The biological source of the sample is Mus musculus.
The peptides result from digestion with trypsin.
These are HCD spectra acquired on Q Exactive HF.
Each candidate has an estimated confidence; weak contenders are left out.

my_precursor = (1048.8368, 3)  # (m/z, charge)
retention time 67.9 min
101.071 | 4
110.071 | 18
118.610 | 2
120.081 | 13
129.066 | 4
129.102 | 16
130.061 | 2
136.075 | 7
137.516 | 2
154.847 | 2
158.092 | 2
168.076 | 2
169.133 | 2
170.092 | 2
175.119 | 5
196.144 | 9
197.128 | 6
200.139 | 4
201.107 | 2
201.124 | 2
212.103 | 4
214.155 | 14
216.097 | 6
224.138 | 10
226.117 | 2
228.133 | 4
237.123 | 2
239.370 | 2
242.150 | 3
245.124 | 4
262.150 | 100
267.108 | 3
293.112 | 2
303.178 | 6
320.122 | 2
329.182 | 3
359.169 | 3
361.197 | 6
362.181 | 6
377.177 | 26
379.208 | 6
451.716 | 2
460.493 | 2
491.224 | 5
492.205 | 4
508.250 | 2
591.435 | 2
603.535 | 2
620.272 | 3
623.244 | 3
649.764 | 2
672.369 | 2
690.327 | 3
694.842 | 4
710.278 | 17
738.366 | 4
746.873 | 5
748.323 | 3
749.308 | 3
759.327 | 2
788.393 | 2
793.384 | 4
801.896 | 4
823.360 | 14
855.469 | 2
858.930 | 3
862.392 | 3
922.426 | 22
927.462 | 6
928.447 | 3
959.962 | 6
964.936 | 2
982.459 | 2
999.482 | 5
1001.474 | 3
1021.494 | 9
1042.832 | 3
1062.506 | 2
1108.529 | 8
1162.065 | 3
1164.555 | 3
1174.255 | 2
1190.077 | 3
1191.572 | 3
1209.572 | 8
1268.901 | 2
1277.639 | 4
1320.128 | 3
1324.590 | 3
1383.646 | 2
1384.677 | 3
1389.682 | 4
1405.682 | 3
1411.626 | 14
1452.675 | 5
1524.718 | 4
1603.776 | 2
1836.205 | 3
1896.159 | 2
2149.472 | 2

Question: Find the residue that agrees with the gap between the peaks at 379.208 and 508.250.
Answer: The residue matching the gap of 129.042 is glutamate (E), residue mass 129.043.

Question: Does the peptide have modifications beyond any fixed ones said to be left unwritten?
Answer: Yes. To be listed: deamidation on N25.

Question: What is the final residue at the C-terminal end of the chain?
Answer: Arginine, written R.

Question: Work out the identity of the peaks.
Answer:
175.119 y1
262.150 y2
377.177 y3
492.205 y4
623.244 y5
710.278 y6
823.360 y7
922.426 y8
1021.494 y9
1108.529 y10
1209.572 y11
1324.590 y12
1411.626 y13
1524.718 y14
1190.077 y21^2
1383.646 y24^2
242.150 b2
379.208 b3
508.250 b4
1164.555 b9
1277.639 b10
746.873 b12^2
1062.506 b18^2
1384.677 b24^2
158.092 y1-17
245.124 y2-17
359.169 y3-18
1191.572 y11-18
982.459 y18-17^2
224.138 b2-18
361.197 b3-18
362.181 b3-17
491.224 b4-17
620.272 b5-17
748.323 b6-18
749.308 b6-17
862.392 b7-17
694.842 b11-17^2
738.366 b12-17^2
1603.776 b13-17
801.896 b13-18^2
858.930 b14-17^2
959.962 b16-17^2
101.071 a1
214.155 a2
1042.832 precursor-18^3
201.124 int. IS
216.097 int. QS
267.108 int. HE
329.182 int. LQS
110.071 immonium H

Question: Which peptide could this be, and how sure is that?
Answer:
1. QIHEEEIRELQSQISDTSVVLSMDN[+0.9840]SR [99%]

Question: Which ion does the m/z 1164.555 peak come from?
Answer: At m/z 1164.555: b9, corresponding to the first 9 residues (QIHEEEIRE), charge 1+.

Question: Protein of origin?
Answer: Keratin, type II cytoskeletal 8 (Krt8, P11679), residues 232 to 258.

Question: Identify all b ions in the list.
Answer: b2, b3, b4, b9, b10, b12, b18 and b24.